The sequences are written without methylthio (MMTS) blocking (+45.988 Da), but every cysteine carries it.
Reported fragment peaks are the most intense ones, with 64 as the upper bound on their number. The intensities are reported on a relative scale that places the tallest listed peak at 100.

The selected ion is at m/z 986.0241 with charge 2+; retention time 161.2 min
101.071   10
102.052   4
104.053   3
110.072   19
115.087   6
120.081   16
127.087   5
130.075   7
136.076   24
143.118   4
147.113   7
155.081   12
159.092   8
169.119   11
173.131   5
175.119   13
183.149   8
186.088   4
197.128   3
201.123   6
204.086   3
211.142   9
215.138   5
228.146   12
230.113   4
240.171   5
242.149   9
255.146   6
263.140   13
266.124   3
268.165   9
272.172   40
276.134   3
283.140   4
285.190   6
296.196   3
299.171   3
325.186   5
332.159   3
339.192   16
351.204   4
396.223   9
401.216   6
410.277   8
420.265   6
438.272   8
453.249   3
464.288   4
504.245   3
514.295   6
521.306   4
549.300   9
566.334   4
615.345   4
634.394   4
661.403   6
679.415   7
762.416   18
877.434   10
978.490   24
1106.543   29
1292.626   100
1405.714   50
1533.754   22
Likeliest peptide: GLGPLQIWQTDFTLEPR
How sure: 99%
Mods: none
Chemical formula: C91H139N23O26
Monoisotopic mass: 1970.0262 Da
Intensity explained: 69%
Precursor neutral mass: 1970.034 Da
Annotated peaks: y1 +R at 175.119, y2 +P at 272.172, y3 +E at 401.216, y4 +L at 514.295, y5 +T at 615.345, y6 +F at 762.416, y7 +D at 877.434, y8 +T at 978.490, y9 +Q at 1106.543, y10 +W at 1292.626, y11 +I at 1405.714, y12 +Q at 1533.754, b4 at 325.186, b5 +L at 438.272, b6 +Q at 566.334, b7 +I at 679.415, y2-NH3 at 255.146, b5-H2O at 420.265, b6-NH3 at 549.300, b7-H2O at 661.403, a2 at 143.118, a5 at 410.277, GP-CO internal at 127.087, GP internal at 155.081, TL-H2O internal at 197.128, TL internal at 215.138, QT internal at 230.113, LQ internal at 242.149, LGP internal at 268.165, GPLQ internal at 396.223, Q immonium at 101.071, F immonium at 120.081, W immonium at 159.092

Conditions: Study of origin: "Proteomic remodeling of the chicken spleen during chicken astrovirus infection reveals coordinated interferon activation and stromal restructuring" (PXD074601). The sample was taken from Gallus gallus. Sample details: strain: specific-pathogen-free White Leghorn; material: spleen; time: 4 days post-infection. Proteolysis: trypsin. The mass spectrometer used for acquisition was Q Exactive.